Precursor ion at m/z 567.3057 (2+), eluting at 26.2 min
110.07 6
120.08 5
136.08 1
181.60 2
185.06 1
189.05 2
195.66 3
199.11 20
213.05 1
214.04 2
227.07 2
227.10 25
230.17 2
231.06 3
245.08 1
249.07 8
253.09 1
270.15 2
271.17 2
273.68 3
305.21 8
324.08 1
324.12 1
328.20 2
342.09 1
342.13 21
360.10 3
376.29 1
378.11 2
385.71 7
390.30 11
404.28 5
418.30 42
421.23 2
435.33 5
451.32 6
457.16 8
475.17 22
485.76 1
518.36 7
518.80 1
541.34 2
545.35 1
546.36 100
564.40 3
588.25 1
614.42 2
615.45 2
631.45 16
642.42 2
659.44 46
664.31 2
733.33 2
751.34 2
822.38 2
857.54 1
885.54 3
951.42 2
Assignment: [+304.2071]-IQLPEDD
Certainty: confident, 98%
Modifications: a TMTpro tag on the N-terminus; Molecular formula: C43[13C]7H81N9[15N]2O18; Precursor mass error: +2.8 ppm; Bond coverage: 5 of 6; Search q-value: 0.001; Species: Mus musculus
Peaks accounted for:
110.07 6 ?
120.08 5 ?
136.08 1 ?
181.60 2 ?
185.06 1 ?
189.05 2 ?
195.66 3 ?
199.11 20 internal PE-CO
213.05 1 ?
214.04 2 ?
227.07 2 internal ED-H2O
227.10 25 internal PE
230.17 2 ?
231.06 3 y2-H2O
245.08 1 internal ED
249.07 8 y2
253.09 1 ?
270.15 2 ?
271.17 2 ?
273.68 3 ?
305.21 8 cleaved tag
324.08 1 ?
324.12 1 internal PED-H2O
328.20 2 ?
342.09 1 ?
342.13 21 internal PED
360.10 3 y3-H2O
376.29 1 ?
378.11 2 y3
385.71 7 ?
390.30 11 a1
404.28 5 ?
418.30 42 b1
421.23 2 ?
435.33 5 ?
451.32 6 ?
457.16 8 y4-H2O
475.17 22 y4
485.76 1 ?
518.36 7 a2
518.80 1 ?
541.34 2 ?
545.35 1 ?
546.36 100 b2
564.40 3 ?
588.25 1 y5
614.42 2 ?
615.45 2 ?
631.45 16 a3
642.42 2 b3-NH3
659.44 46 b3
664.31 2 ?
733.33 2 ?
751.34 2 ?
822.38 2 ?
857.54 1 a5
885.54 3 b5
951.42 2 ?

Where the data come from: The sample derives from Mus musculus. The study develops a luminescence-based high-throughput assay for GLUT4 translocation and identifies a small-molecule insulin sensitizer that acts through Unc119 proteins, independently of PPAR. Proteomics samples were TMTpro 16-plex labelled, pooled and fractionated, so each run holds a mix of conditions. Experimental condition: multiplex: pooled TMTpro-16plex channels of mixed experimental conditions. Peptides were generated by digestion with trypsin. Setup: Orbitrap Eclipse, HCD.